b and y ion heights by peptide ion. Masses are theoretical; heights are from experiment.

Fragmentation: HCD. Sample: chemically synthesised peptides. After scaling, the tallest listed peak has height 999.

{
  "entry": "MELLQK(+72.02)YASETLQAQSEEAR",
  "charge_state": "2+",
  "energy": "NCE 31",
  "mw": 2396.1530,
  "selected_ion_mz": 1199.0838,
  "ms2": {"175.1190": [648, "y(1)"], "246.1561": [330, "y(2)"], "261.0904": [572, "b(2)"], "374.1744": [999, "b(3)"], "375.1987": [385, "y(3)"], "487.2585": [271, "b(4)"], "504.2412": [154, "y(4)"], "591.2733": [623, "y(5)"], "615.3171": [171, "b(5)"], "633.3077": [14, "b(10)++"], "710.3392": [31, "y(13)++"], "719.3318": [726, "y(6)"], "740.3736": [19, "b(12)++"], "790.3690": [872, "y(7)"], "815.4332": [395, "b(6)"], "918.4276": [786, "y(8)"], "955.9581": [153, "y(16)++"], "978.4965": [177, "b(7)"], "1012.5002": [30, "y(17)++"], "1031.5116": [505, "y(9)"], "1049.5336": [39, "b(8)"], "1132.5593": [798, "y(10)"], "1133.5635": [109, "y(19)++"], "1136.5657": [54, "b(9)"], "1261.6019": [303, "y(11)"], "1265.6083": [19, "b(10)"], "1348.6339": [805, "y(12)"], "1366.6559": [21, "b(11)"], "1419.6710": [959, "y(13)"], "1582.7344": [830, "y(14)"], "1678.8357": [11, "b(14)"], "1782.8505": [348, "y(15)"], "1910.9091": [75, "y(16)"]}
}

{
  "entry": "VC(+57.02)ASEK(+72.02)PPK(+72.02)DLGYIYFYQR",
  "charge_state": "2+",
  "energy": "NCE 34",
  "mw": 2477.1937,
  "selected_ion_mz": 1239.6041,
  "ms2": {"175.1190": [176, "y(1)"], "303.1775": [80, "y(2)"], "466.2408": [126, "y(3)"], "613.3093": [138, "y(4)"], "776.3726": [254, "y(5)"], "817.9143": [150, "y(12)++"], "866.4407": [687, "y(13)++"], "889.4567": [149, "y(6)"], "1052.5200": [43, "y(7)"], "1109.5415": [255, "y(8)"], "1222.6255": [424, "y(9)"], "1337.6525": [203, "y(10)"], "1537.7686": [56, "y(11)"], "1634.8213": [225, "y(12)"], "1731.8740": [999, "y(13)"], "1931.9902": [35, "y(14)"]}
}

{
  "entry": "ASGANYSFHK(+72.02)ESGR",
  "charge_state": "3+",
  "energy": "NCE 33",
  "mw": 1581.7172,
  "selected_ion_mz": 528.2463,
  "ms2": {"159.0764": [377, "b(2)"], "175.1190": [169, "y(1)"], "216.0979": [229, "b(3)"], "232.1404": [80, "y(2)"], "287.1350": [39, "b(4)"], "319.1725": [350, "y(3)"], "324.6692": [12, "y(5)++"], "393.1987": [579, "y(6)++"], "401.1779": [9, "b(5)"], "448.2150": [442, "y(4)"], "466.7329": [304, "y(7)++"], "510.2489": [623, "y(8)++"], "564.2413": [6, "b(6)"], "591.7805": [699, "y(9)++"], "632.7833": [14, "b(11)++"], "648.3311": [898, "y(5)"], "648.8020": [663, "y(10)++"], "676.2993": [67, "b(12)++"], "684.3206": [325, "y(11)++"], "704.8101": [142, "b(13)++"], "712.8313": [753, "y(12)++"], "756.3473": [332, "y(13)++"], "785.3900": [933, "y(6)"], "932.4584": [617, "y(7)"], "1019.4905": [999, "y(8)"], "1182.5538": [238, "y(9)"], "1296.5967": [58, "y(10)"], "1367.6339": [4, "y(11)"]}
}

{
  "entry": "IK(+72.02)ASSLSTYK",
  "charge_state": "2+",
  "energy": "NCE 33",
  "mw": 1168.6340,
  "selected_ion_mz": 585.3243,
  "ms2": {"147.1128": [136, "y(1)"], "310.1761": [118, "y(2)"], "314.2074": [259, "b(2)"], "385.2445": [66, "b(3)"], "411.2238": [117, "y(3)"], "498.2558": [138, "y(4)"], "528.7822": [68, "y(9)++"], "559.3086": [24, "b(5)"], "611.3399": [39, "y(5)"], "672.3926": [36, "b(6)"], "698.3719": [100, "y(6)"], "785.4039": [256, "y(7)"], "856.4411": [999, "y(8)"], "1056.5571": [260, "y(9)"]}
}